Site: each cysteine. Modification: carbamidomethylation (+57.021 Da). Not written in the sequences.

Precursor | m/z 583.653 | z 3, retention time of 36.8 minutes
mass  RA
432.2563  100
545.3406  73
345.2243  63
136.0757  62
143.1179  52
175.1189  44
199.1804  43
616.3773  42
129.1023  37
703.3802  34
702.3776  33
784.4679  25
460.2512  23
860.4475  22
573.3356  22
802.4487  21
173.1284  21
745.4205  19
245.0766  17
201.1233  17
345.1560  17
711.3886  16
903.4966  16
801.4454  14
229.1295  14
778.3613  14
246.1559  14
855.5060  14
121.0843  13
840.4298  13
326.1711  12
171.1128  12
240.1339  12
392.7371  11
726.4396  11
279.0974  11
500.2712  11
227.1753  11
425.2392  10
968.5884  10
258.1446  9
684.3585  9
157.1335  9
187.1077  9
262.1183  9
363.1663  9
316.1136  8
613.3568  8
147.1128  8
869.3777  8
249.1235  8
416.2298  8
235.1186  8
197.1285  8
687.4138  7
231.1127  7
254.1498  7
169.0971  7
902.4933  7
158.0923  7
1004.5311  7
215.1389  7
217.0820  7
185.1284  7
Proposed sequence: LIKEELYDEALSVAR (99%)
Modified residues: none
Chemical formula: C78H129N19O26
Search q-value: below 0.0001
Protein match: Methionine synthase (metH, B6ELR4)
Position in protein: 376-390
Protein's organism: Aliivibrio salmonicida
Measured neutral mass: 1747.937 Da
Order not shown by the fragments: K3-E5
Assigned peaks:
175.1189,y1
246.1559,y2
345.2243,y3
432.2563,y4
545.3406,y5
616.3773,y6
745.4205,y7
860.4475,y8
227.1753,b2
613.3568,b5
726.4396,b6
1004.5311,b8
158.0923,y1-NH3
229.1295,y2-NH3
199.1804,a2
143.1179,int VA-CO
157.1335,int AL-CO
169.0971,int SV-H2O
171.1128,int VA
173.1284,int LS-CO
185.1284,int AL
187.1077,int SV
201.1233,int LS
217.0820,int DE-CO
240.1339,int KE-H2O
245.0766,int DE
258.1446,int KE
279.0974,int YD
316.1136,int DEA
500.2712,int IKEE
136.0757,immonium Y

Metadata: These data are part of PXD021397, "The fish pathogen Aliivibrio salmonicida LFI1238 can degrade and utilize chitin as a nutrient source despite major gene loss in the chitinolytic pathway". organism=Aliivibrio salmonicida LFI1238. The study tests whether the fish pathogen Aliivibrio salmonicida LFI1238 can degrade and use chitin despite gene decay in its chitinolytic pathway. Proteomics was done on cultures grown on beta-chitin as the sole carbon source, split into supernatant, cell pellet and substrate-bound fractions, to detect the chitinase and lytic polysaccharide monooxygenases. Conditions of this sample: strain: LFI1238; medium: minimal medium with 1% beta-chitin as sole carbon source; time: mid-exponential phase. Digestion protease: trypsin. Fragmentation was carried out by HCD, with Q Exactive as the instrument.